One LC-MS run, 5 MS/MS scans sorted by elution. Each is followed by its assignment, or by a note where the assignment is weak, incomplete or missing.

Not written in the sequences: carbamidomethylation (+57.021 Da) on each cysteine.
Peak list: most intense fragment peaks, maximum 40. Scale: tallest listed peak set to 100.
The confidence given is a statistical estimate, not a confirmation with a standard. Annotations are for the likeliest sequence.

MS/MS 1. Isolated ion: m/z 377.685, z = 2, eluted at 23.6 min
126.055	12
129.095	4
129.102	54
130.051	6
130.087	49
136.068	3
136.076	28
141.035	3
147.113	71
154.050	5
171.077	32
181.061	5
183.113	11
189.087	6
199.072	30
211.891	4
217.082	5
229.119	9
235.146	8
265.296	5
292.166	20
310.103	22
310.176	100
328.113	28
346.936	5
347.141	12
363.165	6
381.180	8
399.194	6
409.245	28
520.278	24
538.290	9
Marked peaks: y1-H2O (129.102) | y1-NH3 (130.087) | immonium Y (136.076) | y1 (147.113) | a2 (189.087) | b2-H2O (199.072) | b2 (217.082) | internal EV (229.119) | y2-H2O (292.166) | y2 (310.176) | b3-H2O (328.113) | y3 (409.245) | y4-H2O (520.278) | y4 (538.290)
First choice: ESEVYK (prob. 95%)
Modifications: none; Molecular formula: C33H51N7O13; Theoretical neutral mass: 753.3545 Da; Backbone bonds with an ion: 4 of 5; Observed mass: 753.355 Da

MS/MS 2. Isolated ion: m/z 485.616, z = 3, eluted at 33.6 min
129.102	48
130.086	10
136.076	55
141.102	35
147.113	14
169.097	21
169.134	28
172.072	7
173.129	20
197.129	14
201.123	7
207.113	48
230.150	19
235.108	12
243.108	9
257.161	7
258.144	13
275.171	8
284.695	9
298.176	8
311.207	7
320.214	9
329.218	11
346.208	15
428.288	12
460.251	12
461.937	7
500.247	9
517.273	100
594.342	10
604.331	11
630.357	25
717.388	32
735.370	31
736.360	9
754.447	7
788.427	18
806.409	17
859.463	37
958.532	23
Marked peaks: y1-H2O (129.102) | y1-NH3 (130.086) | a2 (141.102) | y1 (147.113) | b2 (169.097) | internal PV-CO (169.134) | internal GN (172.072) | internal VT-CO (173.129) | internal PV (197.129) | internal VT (201.123) | internal TK (230.150) | internal GNA (243.108) | y2-H2O (257.161) | y2-NH3 (258.144) | y2 (275.171) | internal PVT (298.176) | internal VTK-H2O (311.207) | internal VTK (329.218) | y3 (346.208) | internal VTKV (428.288) | y4 (460.251) | y14+++ (461.937) | y5-NH3 (500.247) | y5 (517.273) | y12++ (594.342) | y6 (630.357) | y7 (717.388) | y8 (788.427) | y9 (859.463) | y10 (958.532)
First choice: APVTKVAASIGNAQK (prob. 99%)
Modifications: none; Molecular formula: C63H111N19O20; Theoretical neutral mass: 1453.8253 Da; Backbone bonds with an ion: 13 of 14; Observed mass: 1453.826 Da

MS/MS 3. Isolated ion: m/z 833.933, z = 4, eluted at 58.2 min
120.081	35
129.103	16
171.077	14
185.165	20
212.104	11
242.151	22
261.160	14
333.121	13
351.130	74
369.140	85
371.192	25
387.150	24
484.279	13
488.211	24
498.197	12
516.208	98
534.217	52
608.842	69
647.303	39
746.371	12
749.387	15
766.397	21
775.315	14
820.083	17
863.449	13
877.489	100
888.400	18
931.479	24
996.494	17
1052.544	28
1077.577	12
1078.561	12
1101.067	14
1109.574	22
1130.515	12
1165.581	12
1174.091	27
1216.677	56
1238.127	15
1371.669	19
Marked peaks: immonium F (120.081) | y1-H2O (129.103) | a2 (171.077) | internal PN (212.104) | internal LQ (242.151) | internal FL (261.160) | b4-H2O (369.140) | internal LQE (371.192) | b4 (387.150) | internal LQEI (484.279) | b5-H2O (516.208) | b5 (534.217) | y11++ (608.842) | b6 (647.303) | b7 (746.371) | y8 (877.489) | y17++ (931.479) | y19++ (1052.544) | y11 (1216.677)
First choice: [-17.0265]-QSTSFLVLQEILESEEKGDPNKPSGFRSVK (prob. 90%)
Modifications: cyclisation to pyroglutamate on the N-terminus; Molecular formula: C147H234N38O50; Theoretical neutral mass: 3331.6936 Da; Backbone bonds with an ion: 8 of 29; Observed mass: 3331.703 Da

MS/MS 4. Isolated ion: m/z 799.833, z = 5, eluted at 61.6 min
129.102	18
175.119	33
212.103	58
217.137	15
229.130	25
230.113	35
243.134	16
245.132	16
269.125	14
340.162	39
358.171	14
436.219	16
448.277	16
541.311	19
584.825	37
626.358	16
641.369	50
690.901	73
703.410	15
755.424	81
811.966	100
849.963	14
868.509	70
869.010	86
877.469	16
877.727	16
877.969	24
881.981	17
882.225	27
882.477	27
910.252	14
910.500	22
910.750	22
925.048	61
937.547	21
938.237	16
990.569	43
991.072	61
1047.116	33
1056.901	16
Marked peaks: y1 (175.119) | b3-H2O (212.103) | internal LM-CO (217.137) | b3 (230.113) | internal IE (243.134) | internal LM (245.132) | b4-H2O (340.162) | b4 (358.171) | y7++ (448.277) | y9++ (541.311) | y10++ (584.825) | y5 (626.358) | y11++ (641.369) | y12++ (690.901) | y13++ (755.424) | y14++ (811.966) | y15++ (868.509) | y15++ M+1 (869.010) | y16++ (925.048) | y17++ (990.569) | y17++ M+1 (991.072) | y18++ (1047.116) | y27+++ (1056.901)
First choice: AGTQIENIDEDFRDGLKLMLLLEVISGERLPKPER (prob. 90%)
Modifications: none; Molecular formula: C175H292N48O56S; Theoretical neutral mass: 3994.1198 Da; Backbone bonds with an ion: 16 of 34; Observed mass: 3994.129 Da

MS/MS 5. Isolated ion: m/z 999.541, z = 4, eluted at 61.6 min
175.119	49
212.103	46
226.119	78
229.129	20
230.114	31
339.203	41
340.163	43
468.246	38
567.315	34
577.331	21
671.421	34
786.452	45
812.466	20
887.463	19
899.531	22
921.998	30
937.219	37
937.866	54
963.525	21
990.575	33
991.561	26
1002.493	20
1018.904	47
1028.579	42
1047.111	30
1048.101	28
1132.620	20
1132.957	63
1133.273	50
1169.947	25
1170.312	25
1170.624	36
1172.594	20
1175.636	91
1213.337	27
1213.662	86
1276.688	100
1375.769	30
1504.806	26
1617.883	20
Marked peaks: y1 (175.119) | b3-H2O (212.103) | b3 (230.114) | b4-H2O (340.163) | y24+++ (937.219) | y17++ (990.575) | y18++ (1047.111) | y29+++ (1132.620) | y29+++ M+1 (1132.957) | y30+++ (1175.636) | y31+++ (1213.337) | y31+++ M+1 (1213.662)
First choice: AGTQIENIDEDFRDGLKLMLLLEVISGERLPKPER (prob. 60%)
Observed mass: 3994.135 Da

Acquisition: The sample is from Homo sapiens. The digesting enzyme was trypsin. Tandem mass spectra were obtained by HCD.